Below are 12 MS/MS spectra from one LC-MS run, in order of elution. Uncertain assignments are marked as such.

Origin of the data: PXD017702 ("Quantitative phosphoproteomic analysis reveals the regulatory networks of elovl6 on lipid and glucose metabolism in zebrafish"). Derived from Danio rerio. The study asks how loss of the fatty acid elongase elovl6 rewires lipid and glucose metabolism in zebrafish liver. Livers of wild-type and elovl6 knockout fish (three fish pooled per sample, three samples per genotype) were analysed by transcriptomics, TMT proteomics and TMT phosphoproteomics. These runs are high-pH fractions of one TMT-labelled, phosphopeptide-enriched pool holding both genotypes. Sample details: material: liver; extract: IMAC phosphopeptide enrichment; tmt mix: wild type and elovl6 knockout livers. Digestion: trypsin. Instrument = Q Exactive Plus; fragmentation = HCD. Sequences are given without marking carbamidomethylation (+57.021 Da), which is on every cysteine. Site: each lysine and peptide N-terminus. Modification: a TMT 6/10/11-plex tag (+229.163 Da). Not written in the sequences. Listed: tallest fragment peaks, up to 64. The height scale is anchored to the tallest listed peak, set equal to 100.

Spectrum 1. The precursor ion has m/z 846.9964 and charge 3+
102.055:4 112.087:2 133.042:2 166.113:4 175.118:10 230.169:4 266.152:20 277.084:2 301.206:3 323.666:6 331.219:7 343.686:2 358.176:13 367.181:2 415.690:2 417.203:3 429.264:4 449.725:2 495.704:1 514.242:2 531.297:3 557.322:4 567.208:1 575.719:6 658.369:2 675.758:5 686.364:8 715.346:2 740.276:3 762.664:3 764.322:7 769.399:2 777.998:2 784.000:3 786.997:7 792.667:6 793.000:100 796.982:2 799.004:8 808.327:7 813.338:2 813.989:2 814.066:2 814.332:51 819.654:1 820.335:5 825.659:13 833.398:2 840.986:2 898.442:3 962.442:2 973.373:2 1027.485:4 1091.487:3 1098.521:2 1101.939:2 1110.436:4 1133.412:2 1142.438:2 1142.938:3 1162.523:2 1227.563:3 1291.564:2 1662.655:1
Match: AQQEMEEAECCES[Phospho]DAERR picked at isotope +2, probability 99%
Matched intensity: 25% | Observed mass: 2537.967 Da (M+2 peak) | Order taken from the database: M5-S13, A15-E16
Fragment annotation: 102.055 [imm E]; 112.087 [imm R-NH3]; 133.042 [imm C(cam)]; 166.113 [y2^2+]; 175.118 [y1]; 230.169 [intact tag]; 266.152 [y4^2+]; 301.206 [b1]; 323.666 [y5^2+]; 331.219 [y2]; 358.176 [y6-H3PO4^2+]; 429.264 [b2]; 531.297 [y4]; 557.322 [b3]; 658.369 [a4]; 686.364 [b4]; 715.346 [y6-H3PO4]

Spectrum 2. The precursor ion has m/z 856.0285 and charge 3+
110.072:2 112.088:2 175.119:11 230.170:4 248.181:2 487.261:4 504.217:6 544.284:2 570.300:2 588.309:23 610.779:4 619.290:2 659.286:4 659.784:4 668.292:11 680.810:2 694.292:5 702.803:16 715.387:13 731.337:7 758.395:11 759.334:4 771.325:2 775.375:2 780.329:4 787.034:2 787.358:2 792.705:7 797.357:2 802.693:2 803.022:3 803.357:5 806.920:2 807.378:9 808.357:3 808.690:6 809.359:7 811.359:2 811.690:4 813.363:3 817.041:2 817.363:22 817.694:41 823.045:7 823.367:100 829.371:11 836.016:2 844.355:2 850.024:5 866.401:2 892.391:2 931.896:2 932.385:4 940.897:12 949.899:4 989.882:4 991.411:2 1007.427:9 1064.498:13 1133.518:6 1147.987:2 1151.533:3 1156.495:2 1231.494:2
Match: CSEREDGRDS[Phospho]PTYDTPSQR picked at isotope +1, probability 90%
Matched intensity: 21% | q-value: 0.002 | Observed mass: 2565.064 Da (M+1 peak) | Order taken from the database: C1-D6, G7-D9, P11-T12, Y13-D14, P16-Q18
Fragment annotation: 112.088 [imm R-NH3]; 175.119 [y1]; 230.170 [intact tag]; 487.261 [y4]; 570.300 [y5-H2O]; 588.309 [y5]; 659.286 [b9-NH3^2+]; 659.784 [b9-NH3^2+ iso1]; 731.337 [y13-H3PO4^2+]; 771.325 [y13-H2O^2+]; 780.329 [y13^2+]; 823.045 [p-H3PO4^3+]; 850.024 [p-NH3^3+]; 866.401 [y7]; 1064.498 [y9]; 1133.518 [y10-H3PO4]; 1231.494 [y10]

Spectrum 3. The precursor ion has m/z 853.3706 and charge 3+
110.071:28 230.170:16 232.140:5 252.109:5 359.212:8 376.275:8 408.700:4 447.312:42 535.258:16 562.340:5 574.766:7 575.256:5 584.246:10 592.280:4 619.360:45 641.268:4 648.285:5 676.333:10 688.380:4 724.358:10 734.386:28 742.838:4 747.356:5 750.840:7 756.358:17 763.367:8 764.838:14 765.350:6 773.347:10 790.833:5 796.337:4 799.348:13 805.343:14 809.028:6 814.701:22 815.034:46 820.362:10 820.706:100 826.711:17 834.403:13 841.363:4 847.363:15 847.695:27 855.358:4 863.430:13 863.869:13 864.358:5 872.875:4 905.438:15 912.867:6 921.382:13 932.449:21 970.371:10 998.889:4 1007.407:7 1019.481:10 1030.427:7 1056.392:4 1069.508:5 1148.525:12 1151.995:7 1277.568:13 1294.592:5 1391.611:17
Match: ETSESAANEENHS[Phospho]EN[Deamidated]GDAK, probability 90%
Matched intensity: 70% | Observed mass: 2557.090 Da | Order taken from the database: T2-E4
Fragment annotation: 110.071 [imm H]; 230.170 [intact tag]; 252.109 [internal-NH]; 359.212 [b1]; 376.275 [y1]; 447.312 [y2]; 535.258 [y8-H3PO4^2+]; 562.340 [y3]; 584.246 [y8^2+]; 592.280 [y9-H3PO4^2+]; 619.360 [y4]; 641.268 [y9^2+]; 676.333 [b4]; 734.386 [y5]; 763.367 [b5]; 764.838 [b12^2+]; 799.348 [b13-H3PO4^2+]; 820.706 [p-H3PO4^3+]; 834.403 [b6]; 847.363 [p-H2O^3+]; 847.695 [p-NH3^3+]; 863.430 [y6]; 863.869 [b14-H3PO4^2+]; 905.438 [b7]; 921.382 [b15-H3PO4^2+]; 932.449 [y7-H3PO4]; 970.371 [b15^2+]; 998.889 [b16^2+]; 1007.407 [b17-H3PO4^2+]; 1019.481 [b8]; 1030.427 [y7]; 1056.392 [b17^2+]; 1069.508 [y8-H3PO4]; 1148.525 [b9]; 1277.568 [b10]; 1391.611 [b11]

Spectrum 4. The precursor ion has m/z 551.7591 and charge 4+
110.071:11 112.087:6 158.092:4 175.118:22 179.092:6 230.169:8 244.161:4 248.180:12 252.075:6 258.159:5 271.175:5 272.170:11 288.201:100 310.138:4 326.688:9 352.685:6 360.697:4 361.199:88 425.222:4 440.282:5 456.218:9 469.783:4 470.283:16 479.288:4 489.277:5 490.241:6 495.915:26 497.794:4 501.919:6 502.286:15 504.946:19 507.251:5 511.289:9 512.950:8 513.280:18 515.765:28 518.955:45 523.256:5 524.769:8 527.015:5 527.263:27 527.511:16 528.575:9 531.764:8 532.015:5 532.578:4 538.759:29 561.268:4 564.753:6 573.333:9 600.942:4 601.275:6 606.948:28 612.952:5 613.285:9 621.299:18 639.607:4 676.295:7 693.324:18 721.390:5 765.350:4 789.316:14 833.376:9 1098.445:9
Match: REHS[Phospho]PPDSRPN[Deamidated]MSDLR, probability 90%
Matched intensity: 53% | Observed mass: 2203.007 Da | Order taken from the database: R1-E2, P5-D7, S8-R9, P10-N11, M12-D14
Fragment annotation: 110.071 [imm H]; 112.087 [imm R-NH3]; 158.092 [y1-NH3]; 175.118 [y1]; 230.169 [intact tag]; 258.159 [b2^2+]; 271.175 [y2-NH3]; 288.201 [y2]; 310.138 [internal-PPD]; 326.688 [b3^2+]; 361.199 [b4-H3PO4^2+]; 456.218 [internal-PDSR]; 515.765 [b7-H3PO4^2+]; 527.263 [p-H3PO4^4+]; 527.511 [p-H3PO4^4+ iso1]; 528.575 [b11^3+]; 538.759 [y9^2+]; 564.753 [b7^2+]; 621.299 [y5]; 639.607 [b14^3+]; 693.324 [y12^2+]; 721.390 [b4-H3PO4]; 833.376 [y7]

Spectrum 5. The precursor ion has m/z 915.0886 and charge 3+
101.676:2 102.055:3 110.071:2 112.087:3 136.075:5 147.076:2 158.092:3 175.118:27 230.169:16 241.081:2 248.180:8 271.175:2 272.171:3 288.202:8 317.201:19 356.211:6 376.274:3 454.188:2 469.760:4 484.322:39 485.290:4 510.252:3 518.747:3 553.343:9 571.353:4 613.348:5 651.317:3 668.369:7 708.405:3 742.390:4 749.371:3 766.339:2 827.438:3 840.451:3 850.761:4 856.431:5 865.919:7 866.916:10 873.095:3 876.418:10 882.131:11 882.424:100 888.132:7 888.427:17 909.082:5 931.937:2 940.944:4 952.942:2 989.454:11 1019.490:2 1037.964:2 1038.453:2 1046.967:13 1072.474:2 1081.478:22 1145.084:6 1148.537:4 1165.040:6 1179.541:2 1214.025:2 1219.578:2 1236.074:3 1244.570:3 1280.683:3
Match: SPAQENYEASQSAN[Deamidated]RNDS[Phospho]PVLR, probability 70%; alternatively SPAQENYEASQSANRN[Deamidated]DS[Phospho]PVLR, probability 20%; alternatively something else, probability 10%
Observed mass: 2742.244 Da
Fragment annotation, taking the likeliest candidate: 102.055 [imm E]; 112.087 [imm R-NH3]; 136.075 [imm Y]; 158.092 [y1-NH3]; 175.118 [y1]; 230.169 [intact tag]; 271.175 [y2-NH3]; 288.202 [y2]; 317.201 [b1]; 469.760 [y8-H3PO4^2+]; 484.322 [y4]; 485.290 [b3]; 518.747 [y8^2+]; 553.343 [y5-H3PO4]; 613.348 [b4]; 651.317 [y5]; 668.369 [y6-H3PO4]; 742.390 [b5]; 749.371 [y14-H3PO4^2+]; 766.339 [y6]; 856.431 [b6]; 882.424 [p-H3PO4^3+]; 909.082 [p-H2O^3+]; 989.454 [b16^2+]; 1019.490 [b7]; 1037.964 [b17-H2O^2+]; 1038.453 [b17-NH3^2+]; 1046.967 [b17^2+]; 1081.478 [b18-H3PO4^2+]; 1148.537 [b8]; 1165.040 [y21-H3PO4^2+]; 1179.541 [b20-H3PO4^2+]; 1214.025 [y21^2+]; 1219.578 [b9]; 1236.074 [b21-H3PO4^2+]

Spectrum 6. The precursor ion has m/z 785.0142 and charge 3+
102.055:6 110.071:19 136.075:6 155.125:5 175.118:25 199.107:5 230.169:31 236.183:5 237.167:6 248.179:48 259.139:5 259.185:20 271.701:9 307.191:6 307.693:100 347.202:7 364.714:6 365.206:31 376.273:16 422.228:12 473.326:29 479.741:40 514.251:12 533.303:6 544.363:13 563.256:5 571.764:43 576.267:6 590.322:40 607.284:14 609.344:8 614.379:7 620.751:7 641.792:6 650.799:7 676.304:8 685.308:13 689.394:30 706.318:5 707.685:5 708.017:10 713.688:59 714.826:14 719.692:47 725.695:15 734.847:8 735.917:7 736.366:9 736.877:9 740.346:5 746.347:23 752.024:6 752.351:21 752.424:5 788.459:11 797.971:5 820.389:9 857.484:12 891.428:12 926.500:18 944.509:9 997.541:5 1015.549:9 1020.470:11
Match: RLN[Deamidated]DNDSDAS[Phospho]S[Phospho]VVGGTVTR, probability 85%; alternatively something else, probability 15%
Matched intensity: 44% | Observed mass: 2352.021 Da | Order taken from the database: R1-N3, S7-S11, G15-T18
Fragment annotation: 175.118 [y1]; 230.169 [intact tag]; 259.139 [y2-NH3]; 307.693 [b3^2+]; 365.206 [b4^2+]; 422.228 [b5^2+]; 479.741 [b6^2+]; 514.251 [b7-H2O^2+]; 533.303 [y5]; 571.764 [b8-H2O^2+]; 590.322 [y6]; 607.284 [b9-H2O^2+]; 614.379 [b3]; 650.799 [b10-H3PO4^2+]; 689.394 [y7]; 752.351 [p-H3PO4^3+]; 788.459 [y8]; 857.484 [y9-H3PO4]

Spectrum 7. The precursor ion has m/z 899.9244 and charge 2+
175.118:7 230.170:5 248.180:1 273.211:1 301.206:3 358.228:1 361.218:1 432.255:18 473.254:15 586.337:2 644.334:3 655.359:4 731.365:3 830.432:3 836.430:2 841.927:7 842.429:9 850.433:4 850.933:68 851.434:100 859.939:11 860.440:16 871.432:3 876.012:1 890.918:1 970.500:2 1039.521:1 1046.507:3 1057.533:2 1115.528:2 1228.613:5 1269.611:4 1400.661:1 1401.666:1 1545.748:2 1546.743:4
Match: AGDLS[Phospho]SEVSPDASVR, probability 98%
Matched intensity: 82% | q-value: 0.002 | Observed mass: 1797.834 Da | Order taken from the database: S6-E7, P10-D11, S13-V14
Fragment annotation: 175.118 [y1]; 230.170 [intact tag]; 273.211 [a1]; 301.206 [b1]; 358.228 [b2]; 361.218 [y3]; 432.255 [y4]; 473.254 [b3]; 586.337 [b4]; 644.334 [y6]; 655.359 [b5-H3PO4]; 731.365 [y7]; 830.432 [y8]; 850.933 [p-H3PO4^2+]; 851.434 [p-H3PO4^2+ iso1]; 871.432 [b7-H3PO4]; 890.918 [p-H2O^2+]; 970.500 [b8-H3PO4]; 1046.507 [y10]; 1057.533 [b9-H3PO4]; 1115.528 [y11-H3PO4]; 1228.613 [y12-H3PO4]; 1269.611 [b11-H3PO4]; 1400.661 [y14-H3PO4]; 1401.666 [y14-H3PO4 iso1]

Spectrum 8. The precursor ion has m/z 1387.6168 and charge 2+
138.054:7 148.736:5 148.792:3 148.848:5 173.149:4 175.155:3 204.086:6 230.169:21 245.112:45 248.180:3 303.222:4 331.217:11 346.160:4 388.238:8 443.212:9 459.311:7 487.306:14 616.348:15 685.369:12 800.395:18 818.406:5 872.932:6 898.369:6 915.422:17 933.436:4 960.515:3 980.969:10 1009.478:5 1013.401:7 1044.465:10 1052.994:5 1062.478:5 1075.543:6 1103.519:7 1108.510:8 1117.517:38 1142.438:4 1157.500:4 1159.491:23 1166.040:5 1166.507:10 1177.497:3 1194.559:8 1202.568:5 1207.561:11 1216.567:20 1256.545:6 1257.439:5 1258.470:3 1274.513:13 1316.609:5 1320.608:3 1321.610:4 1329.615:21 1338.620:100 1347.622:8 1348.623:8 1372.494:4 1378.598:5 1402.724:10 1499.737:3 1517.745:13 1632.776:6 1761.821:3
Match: TGVES[Phospho]DDEN[Deamidated]DLKSEGSEPTPE, probability 90%
Matched intensity: 76% | Observed mass: 2773.219 Da | Order taken from the database: S5-D6, L11-E17, P20-E21
Fragment annotation: 230.169 [intact tag]; 245.112 [y2]; 303.222 [a1]; 331.217 [b1]; 346.160 [y3]; 388.238 [b2]; 443.212 [y4]; 459.311 [a3]; 487.306 [b3]; 616.348 [b4]; 685.369 [b5-H3PO4]; 800.395 [b6-H3PO4]; 872.932 [b12-H3PO4^2+]; 898.369 [b6]; 915.422 [b7-H3PO4]; 980.969 [b14-H3PO4^2+]; 1009.478 [b15-H3PO4^2+]; 1013.401 [b7]; 1044.465 [b8-H3PO4]; 1052.994 [b16-H3PO4^2+]; 1117.517 [b17-H3PO4^2+]; 1142.438 [b8]; 1157.500 [b17-H2O^2+]; 1159.491 [b9-H3PO4]; 1166.040 [b18-H3PO4^2+]; 1166.507 [b17^2+]; 1216.567 [b19-H3PO4^2+]; 1256.545 [b19-H2O^2+]; 1274.513 [b10-H3PO4]; 1338.620 [p-H3PO4^2+]; 1372.494 [b10]; 1378.598 [p-H2O^2+]; 1402.724 [y11]; 1499.737 [y12-H2O]; 1517.745 [y12]; 1632.776 [y13]; 1761.821 [y14]

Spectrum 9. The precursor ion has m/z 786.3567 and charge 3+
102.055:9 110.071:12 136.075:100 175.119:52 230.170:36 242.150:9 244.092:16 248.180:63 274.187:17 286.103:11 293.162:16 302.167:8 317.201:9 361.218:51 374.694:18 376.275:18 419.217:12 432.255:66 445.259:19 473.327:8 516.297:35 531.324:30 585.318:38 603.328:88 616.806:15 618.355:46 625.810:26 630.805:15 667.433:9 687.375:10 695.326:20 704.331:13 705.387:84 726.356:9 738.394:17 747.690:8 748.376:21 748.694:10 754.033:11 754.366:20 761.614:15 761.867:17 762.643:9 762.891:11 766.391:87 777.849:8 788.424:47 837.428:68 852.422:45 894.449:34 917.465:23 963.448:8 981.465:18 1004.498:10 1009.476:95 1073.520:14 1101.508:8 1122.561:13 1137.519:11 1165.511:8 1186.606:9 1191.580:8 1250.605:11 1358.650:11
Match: SQASYAGDLSS[Phospho]EM[Oxidation]SSVASVR, probability 65%; alternatively SQASYAGDLS[Phospho]SEM[Oxidation]SSVASVR, probability 30%
Observed mass: 2356.048 Da
Fragment annotation, taking the likeliest candidate: 102.055 [imm E]; 136.075 [imm Y]; 175.119 [y1]; 230.170 [intact tag]; 244.092 [internal-AGD]; 274.187 [y2]; 317.201 [b1]; 361.218 [y3]; 432.255 [y4]; 445.259 [b2]; 516.297 [b3]; 531.324 [y5]; 585.318 [b4-H2O]; 603.328 [b4]; 618.355 [y6]; 625.810 [y12-H3PO4^2+]; 687.375 [y7-H2O]; 705.387 [y7]; 738.394 [a5]; 748.376 [b5-H2O]; 766.391 [b5]; 788.424 [y8-CH4SO]; 837.428 [b6]; 852.422 [y8]; 894.449 [b7]; 917.465 [y9-CH4SO]; 963.448 [y9-H2O]; 981.465 [y9]; 1009.476 [b8]; 1122.561 [b9]; 1137.519 [y11-H3PO4]; 1191.580 [b10-H2O]; 1250.605 [y12-H3PO4]

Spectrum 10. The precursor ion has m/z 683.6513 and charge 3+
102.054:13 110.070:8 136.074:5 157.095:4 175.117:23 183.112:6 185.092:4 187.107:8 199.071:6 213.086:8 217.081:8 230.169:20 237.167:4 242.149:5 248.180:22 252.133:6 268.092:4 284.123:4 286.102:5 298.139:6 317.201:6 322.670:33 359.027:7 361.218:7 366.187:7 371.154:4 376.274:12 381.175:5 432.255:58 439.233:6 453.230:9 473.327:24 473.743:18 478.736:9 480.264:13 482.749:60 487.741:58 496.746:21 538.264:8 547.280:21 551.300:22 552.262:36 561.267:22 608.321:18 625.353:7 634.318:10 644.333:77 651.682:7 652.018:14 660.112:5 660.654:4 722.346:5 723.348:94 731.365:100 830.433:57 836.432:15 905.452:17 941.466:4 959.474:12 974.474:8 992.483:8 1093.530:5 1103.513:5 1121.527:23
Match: SYAGDLS[Phospho]SEVSPDASVR, probability 80%; alternatively SYAGDLSS[Phospho]EVSPDASVR, probability 20%
Observed mass: 2047.932 Da
Fragment annotation, taking the likeliest candidate: 102.054 [imm E]; 136.074 [imm Y]; 157.095 [internal-SP-CO]; 175.117 [y1]; 185.092 [internal-SP]; 187.107 [internal-VS]; 199.071 [internal-SE-H2O]; 213.086 [internal-PD]; 217.081 [internal-SE]; 230.169 [intact tag]; 284.123 [internal-PDA]; 317.201 [b1]; 322.670 [y6^2+]; 361.218 [y3]; 366.187 [y7^2+]; 371.154 [internal-SPDA]; 432.255 [y4]; 480.264 [b2]; 547.280 [y5]; 551.300 [b3]; 608.321 [b4]; 644.333 [y6]; 723.348 [b5]; 731.365 [y7]; 830.433 [y8]; 836.432 [b6]; 905.452 [b7-H3PO4]; 941.466 [y9-H2O]; 959.474 [y9]; 992.483 [b8-H3PO4]; 1121.527 [b9-H3PO4]

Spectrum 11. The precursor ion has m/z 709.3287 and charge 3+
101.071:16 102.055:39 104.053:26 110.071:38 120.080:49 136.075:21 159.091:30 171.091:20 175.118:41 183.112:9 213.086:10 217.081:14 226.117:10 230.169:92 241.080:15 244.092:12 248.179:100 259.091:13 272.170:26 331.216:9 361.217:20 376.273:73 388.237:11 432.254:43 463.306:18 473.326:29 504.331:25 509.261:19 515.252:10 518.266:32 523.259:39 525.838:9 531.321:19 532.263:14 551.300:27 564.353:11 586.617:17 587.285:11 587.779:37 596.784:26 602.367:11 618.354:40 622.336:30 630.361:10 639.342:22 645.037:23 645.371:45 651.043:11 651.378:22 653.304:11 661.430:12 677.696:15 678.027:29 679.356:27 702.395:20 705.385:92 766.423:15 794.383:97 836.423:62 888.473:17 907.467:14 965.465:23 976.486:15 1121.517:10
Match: ASYAGDLSS[Phospho]EMSSVASVR, probability 55%; alternatively ASYAGDLS[Phospho]SEMSSVASVR, probability 40%
Observed mass: 2124.964 Da
Fragment annotation, taking the likeliest candidate: 102.055 [imm E]; 104.053 [imm M]; 136.075 [imm Y]; 175.118 [y1]; 230.169 [intact tag]; 244.092 [internal-AGD]; 361.217 [y3]; 388.237 [b2]; 432.254 [y4]; 531.321 [y5]; 551.300 [b3]; 618.354 [y6]; 622.336 [b4]; 679.356 [b5]; 705.385 [y7]; 794.383 [b6]; 836.423 [y8]; 907.467 [b7]; 965.465 [y9]; 976.486 [b8-H2O]; 1121.517 [y11-H3PO4]

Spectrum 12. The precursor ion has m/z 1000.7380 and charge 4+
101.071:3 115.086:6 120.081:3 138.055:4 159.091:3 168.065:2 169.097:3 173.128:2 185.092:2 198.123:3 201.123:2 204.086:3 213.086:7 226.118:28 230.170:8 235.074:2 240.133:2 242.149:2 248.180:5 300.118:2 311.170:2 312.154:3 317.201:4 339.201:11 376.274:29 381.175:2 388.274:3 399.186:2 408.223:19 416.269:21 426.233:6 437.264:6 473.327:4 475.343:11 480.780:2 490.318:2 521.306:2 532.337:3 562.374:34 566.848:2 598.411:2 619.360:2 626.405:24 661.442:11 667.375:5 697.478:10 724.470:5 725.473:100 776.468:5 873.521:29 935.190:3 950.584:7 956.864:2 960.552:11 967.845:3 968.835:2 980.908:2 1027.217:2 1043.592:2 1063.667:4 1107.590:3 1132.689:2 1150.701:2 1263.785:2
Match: SVPLVPQLSLQNSQTS[Phospho]NANDWSSEM[Oxidation]SPDVSVK picked at isotope +1, probability 15%; alternatively SVPLVPQLSLQNSQTSNANDWS[Phospho]SEM[Oxidation]SPDVSVK picked at isotope +1, probability 15%; alternatively SVPLVPQLSLQNS[Phospho]QTSNANDWSSEM[Oxidation]SPDVSVK picked at isotope +1, probability 15%; alternatively SVPLVPQLSLQN[Deamidated]S[Phospho]QTSNANDWSSEM[Oxidation]SPDVSVK, probability 10%; alternatively something else, probability 45%
Observed mass: 3998.923 Da (M+1 peak)
Fragment annotation, taking the likeliest candidate: 101.071 [imm Q]; 159.091 [imm W]; 173.128 [internal-LS-CO]; 185.092 [internal-SP]; 198.123 [internal-PQ-CO]; 201.123 [internal-LS]; 213.086 [internal-PD]; 226.118 [internal-PQ]; 230.170 [intact tag]; 235.074 [internal-M[Oxidation]S]; 242.149 [internal-QL]; 300.118 [internal-SPD]; 312.154 [internal-PDV]; 317.201 [b1]; 339.201 [internal-PQL]; 376.274 [y1]; 388.274 [a2]; 399.186 [internal-SPDV]; 416.269 [b2]; 426.233 [internal-PQLS]; 437.264 [y6^2+]; 475.343 [y2]; 480.780 [y7^2+]; 562.374 [y3]; 598.411 [a4]; 626.405 [b4]; 661.442 [y4]; 667.375 [internal-PQLSLQ]; 697.478 [a5]; 725.473 [b5]; 776.468 [y5]; 873.521 [y6]; 950.584 [b7]; 960.552 [y7]; 1043.592 [y8-CH4SO]; 1063.667 [b8]; 1107.590 [y8]; 1132.689 [b9-H2O]; 1150.701 [b9]; 1263.785 [b10]